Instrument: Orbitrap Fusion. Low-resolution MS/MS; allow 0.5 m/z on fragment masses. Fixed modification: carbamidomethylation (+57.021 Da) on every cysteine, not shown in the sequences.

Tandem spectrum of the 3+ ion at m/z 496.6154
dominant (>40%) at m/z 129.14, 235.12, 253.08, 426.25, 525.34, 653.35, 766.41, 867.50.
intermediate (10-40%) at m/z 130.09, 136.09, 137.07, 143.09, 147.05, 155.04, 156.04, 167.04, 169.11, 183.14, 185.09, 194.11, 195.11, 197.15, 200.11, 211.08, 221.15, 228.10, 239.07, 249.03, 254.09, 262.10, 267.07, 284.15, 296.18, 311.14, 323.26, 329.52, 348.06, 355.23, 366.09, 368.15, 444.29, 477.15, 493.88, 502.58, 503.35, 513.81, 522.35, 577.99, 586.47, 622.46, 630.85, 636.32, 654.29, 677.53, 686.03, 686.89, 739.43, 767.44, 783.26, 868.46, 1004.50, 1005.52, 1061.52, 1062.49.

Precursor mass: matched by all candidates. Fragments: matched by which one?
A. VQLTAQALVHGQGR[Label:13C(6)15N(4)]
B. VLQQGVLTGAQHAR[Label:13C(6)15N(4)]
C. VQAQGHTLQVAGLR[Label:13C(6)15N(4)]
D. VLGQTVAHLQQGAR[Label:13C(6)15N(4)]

Candidate C: VQAQGHTLQVAGLR[Label:13C(6)15N(4)]. Looking at matched b and y ions, we get 4 for A, 3 for B, 13 for C and 2 for D.

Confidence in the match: firm, 99%
Fragment assignments:
ion	m/z
y1	185.09
y3	355.23
y4	426.25
y5	525.34
y6	653.35
y7	766.41
y8	867.50
y9	1004.50
y10	1061.52
y12^2	630.85
b2	228.10
b6^2	311.14
y1-H2O	167.04
y6-NH3	636.32
y13-H2O^2	686.03
b2-NH3	211.08
a2	200.11
y6 M+1	654.29
y7 M+1	767.44
y8 M+1	868.46
y9 M+1	1005.52